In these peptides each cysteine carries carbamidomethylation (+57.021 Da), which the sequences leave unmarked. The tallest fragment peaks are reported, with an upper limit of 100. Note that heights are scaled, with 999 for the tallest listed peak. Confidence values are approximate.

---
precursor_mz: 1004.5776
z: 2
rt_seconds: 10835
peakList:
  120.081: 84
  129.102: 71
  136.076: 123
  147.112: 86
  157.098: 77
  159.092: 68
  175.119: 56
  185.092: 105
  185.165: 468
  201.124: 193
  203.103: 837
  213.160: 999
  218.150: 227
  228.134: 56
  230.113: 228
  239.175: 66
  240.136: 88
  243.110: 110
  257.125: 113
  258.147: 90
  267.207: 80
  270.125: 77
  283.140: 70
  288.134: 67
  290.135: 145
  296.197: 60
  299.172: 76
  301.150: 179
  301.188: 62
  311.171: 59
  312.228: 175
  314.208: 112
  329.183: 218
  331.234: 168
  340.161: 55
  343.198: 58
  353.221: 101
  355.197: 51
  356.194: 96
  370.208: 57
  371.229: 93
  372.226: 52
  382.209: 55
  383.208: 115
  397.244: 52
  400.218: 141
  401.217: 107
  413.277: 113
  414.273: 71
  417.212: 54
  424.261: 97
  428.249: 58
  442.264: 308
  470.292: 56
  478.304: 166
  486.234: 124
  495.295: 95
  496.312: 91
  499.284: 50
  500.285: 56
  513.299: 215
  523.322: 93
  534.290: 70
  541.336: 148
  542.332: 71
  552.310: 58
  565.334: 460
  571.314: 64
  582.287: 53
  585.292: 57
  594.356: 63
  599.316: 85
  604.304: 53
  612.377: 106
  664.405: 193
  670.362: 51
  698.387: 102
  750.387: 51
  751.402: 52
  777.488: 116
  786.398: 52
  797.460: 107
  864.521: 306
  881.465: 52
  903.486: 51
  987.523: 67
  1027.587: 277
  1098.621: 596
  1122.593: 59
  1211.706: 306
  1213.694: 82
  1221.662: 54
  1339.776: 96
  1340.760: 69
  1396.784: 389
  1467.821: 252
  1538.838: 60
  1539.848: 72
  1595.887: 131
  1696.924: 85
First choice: VLVTGAAGQIAYSLVSFIAK (almost certain)
PTMs: none | Elemental formula: C94H154N22O26 | Theoretical neutral mass: 2007.1405 Da | Precursor mass error: +0.1 ppm | Matched intensity: 59% | Cleavages seen: 17 of 19 | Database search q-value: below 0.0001
Peaks accounted for: 213.160 b2, 1098.621 y10, 185.165 a2, 565.334 y5, 1396.784 y13, 1211.706 y11, 864.521 y8, 1027.587 y9, 1467.821 y14, 230.113 internal TGA, 218.150 y2, 329.183 internal VTGA, 201.124 y2-NH3, 664.405 y6, 301.150 internal TGAA, 312.228 b3, 331.234 y3, 478.304 y4, 541.336 b6, 1595.887 y16, 136.076 imm. Y, 777.488 y7, 257.125 internal AGQ, 413.277 b4, 314.208 y3-NH3, 797.460 b9, 612.377 b7, 1339.776 y12, 371.229 internal LVTG, 523.322 b6-H2O, 258.147 internal VTG, 240.136 internal VTG-H2O, 147.112 y1, 1696.924 y17, 120.081 imm. F, 299.172 internal GQI, 129.102 y1-H2O, 594.356 b7-H2O, 370.208 internal AGQI

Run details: The sample was obtained from Dreissena rostriformis bugensis. Sample conditions: material: digestive gland. Enzyme used for proteolysis: trypsin. Instrument | Q Exactive HF-X.